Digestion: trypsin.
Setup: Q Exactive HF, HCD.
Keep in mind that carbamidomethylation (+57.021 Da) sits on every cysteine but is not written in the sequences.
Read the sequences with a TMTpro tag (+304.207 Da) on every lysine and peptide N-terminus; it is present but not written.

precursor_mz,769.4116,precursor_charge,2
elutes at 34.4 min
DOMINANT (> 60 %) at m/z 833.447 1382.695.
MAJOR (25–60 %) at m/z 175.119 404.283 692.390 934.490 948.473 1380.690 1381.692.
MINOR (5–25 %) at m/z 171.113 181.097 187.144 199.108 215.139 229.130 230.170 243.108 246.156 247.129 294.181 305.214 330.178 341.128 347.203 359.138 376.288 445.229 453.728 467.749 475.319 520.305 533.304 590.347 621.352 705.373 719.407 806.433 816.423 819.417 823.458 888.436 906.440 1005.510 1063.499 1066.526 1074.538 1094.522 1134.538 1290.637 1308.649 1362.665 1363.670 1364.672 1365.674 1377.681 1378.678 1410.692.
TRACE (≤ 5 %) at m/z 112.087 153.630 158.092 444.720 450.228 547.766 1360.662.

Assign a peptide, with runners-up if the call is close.
1. VADDNSVSVTAR	very high

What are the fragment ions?
imm R-17 (112.087); y1-17 (158.092); y1 (175.119); y2-17 (229.130); y2 (246.156); intact tag (305.214); y3-17 (330.178); y3 (347.203); a1 (376.288); b1 (404.283); b2 (475.319); y5 (533.304); b3 (590.347); b4 (705.373); y7 (719.407); y8-17 (816.423); b5 (819.417); y8 (833.447); b6-18 (888.436); b6 (906.440); y9 (948.473); b7 (1005.510); y10 (1063.499); b8-18 (1074.538); y11 (1134.538)